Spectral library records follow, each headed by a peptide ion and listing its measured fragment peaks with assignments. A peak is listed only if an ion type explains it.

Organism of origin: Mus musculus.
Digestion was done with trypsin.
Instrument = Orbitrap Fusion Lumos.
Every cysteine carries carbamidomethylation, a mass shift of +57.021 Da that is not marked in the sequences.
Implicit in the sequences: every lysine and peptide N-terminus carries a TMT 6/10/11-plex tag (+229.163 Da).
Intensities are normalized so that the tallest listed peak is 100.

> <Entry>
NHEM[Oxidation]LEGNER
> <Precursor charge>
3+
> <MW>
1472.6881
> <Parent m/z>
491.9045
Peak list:
158.093 : 26 = y1-NH3
172.072 : 7 = GN internal
175.119 : 88 = y1
230.171 : 38 = tag ion
232.627 : 8 = b2-NH3^2+
241.140 : 44 = b2^2+
287.135 : 6 = y2-NH3
297.148 : 6 = b3-NH3^2+
304.162 : 6 = y2
305.661 : 72 = b3^2+
316.219 : 21 = a1
344.214 : 100 = b1
379.179 : 23 = b4^2+
401.179 : 7 = y3-NH3
453.278 : 40 = a2
458.200 : 6 = y4-NH3
464.246 : 12 = b2-NH3
475.227 : 58 = y4
481.272 : 83 = b2
586.259 : 14 = y5-H2O
604.269 : 43 = y5
610.315 : 17 = b3
693.352 : 7 = b4-CH4SO
717.353 : 28 = y6
800.390 : 23 = y7-CH4SO
929.432 : 9 = y8-CH4SO
Match probability: 99%

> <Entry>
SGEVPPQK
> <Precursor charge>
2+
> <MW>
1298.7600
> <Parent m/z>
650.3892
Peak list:
230.171 : 100 = tag ion
317.203 : 4 = b1
349.724 : 9 = y4^2+
376.277 : 28 = y1
475.271 : 12 = a3
503.268 : 49 = b3
504.336 : 6 = y2
574.342 : 15 = a4
584.362 : 21 = y3-NH3
601.388 : 17 = y3
602.336 : 26 = b4
698.442 : 51 = y4
797.510 : 4 = y5
Match probability: 99%